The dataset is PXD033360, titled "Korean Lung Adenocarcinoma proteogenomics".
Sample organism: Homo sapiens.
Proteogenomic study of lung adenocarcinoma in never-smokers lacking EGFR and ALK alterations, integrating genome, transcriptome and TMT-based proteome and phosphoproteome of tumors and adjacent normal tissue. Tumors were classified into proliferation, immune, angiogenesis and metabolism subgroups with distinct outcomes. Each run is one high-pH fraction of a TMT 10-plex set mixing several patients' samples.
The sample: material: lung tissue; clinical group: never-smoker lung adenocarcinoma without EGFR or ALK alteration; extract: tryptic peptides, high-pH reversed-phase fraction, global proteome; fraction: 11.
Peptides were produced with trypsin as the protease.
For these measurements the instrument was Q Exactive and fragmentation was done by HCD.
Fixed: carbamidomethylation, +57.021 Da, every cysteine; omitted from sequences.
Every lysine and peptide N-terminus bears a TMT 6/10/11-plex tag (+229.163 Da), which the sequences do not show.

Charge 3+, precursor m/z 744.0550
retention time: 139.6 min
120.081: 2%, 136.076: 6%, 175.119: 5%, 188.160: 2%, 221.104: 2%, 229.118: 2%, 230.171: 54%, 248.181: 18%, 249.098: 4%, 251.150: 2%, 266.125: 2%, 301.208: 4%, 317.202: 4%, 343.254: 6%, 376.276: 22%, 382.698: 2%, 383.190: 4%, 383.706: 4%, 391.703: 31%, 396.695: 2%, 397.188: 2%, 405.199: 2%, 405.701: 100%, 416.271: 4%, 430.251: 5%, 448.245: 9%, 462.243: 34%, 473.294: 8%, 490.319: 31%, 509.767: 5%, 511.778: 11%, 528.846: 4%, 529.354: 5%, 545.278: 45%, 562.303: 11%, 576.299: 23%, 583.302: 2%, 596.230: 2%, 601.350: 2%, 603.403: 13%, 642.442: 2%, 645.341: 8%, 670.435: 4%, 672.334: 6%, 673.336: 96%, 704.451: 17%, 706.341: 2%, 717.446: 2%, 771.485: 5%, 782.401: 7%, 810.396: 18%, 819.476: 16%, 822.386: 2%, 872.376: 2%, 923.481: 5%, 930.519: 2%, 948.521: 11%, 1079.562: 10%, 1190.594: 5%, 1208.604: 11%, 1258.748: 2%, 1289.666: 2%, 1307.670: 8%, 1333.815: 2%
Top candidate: AEDQHLVEMEDTLNK
Certainty: 99%
Modified residues: only the fixed ones | Molecular formula: C89[13C]8H158N22[15N]2O33S | Monoisotopic mass: 2229.1353 Da | Bonds covered: 14 of 14 | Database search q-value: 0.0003 | Taxon: Homo sapiens | Precursor neutral mass: 2229.143 Da | Residues the ladder does not order: none
Fragment ions: b5^2 405.70 | b4 673.34 | cleaved tag 230.17 | b3 545.28 | b6^2 462.24 | y2 490.32 | b8^2 576.30 | y1 376.28 | b5 810.40 | y4 704.45 | y5 819.48 | y3 603.40 | b7^2 511.78 | y8 1208.60 | y6 948.52 | y7 1079.56 | y9 1307.67 | y2-NH3 473.29 | y9-H2O^2 645.34 | a5 782.40 | b6 923.48 | b2 430.25 | y8-H2O 1190.59 | b1 301.21 | b5-H2O^2 396.70 | b5-NH3^2 397.19 | HL internal 251.15 | y6-H2O 930.52 | VE internal 229.12 | y9-H2O 1289.67 | QH internal 266.13 | b10^2 706.34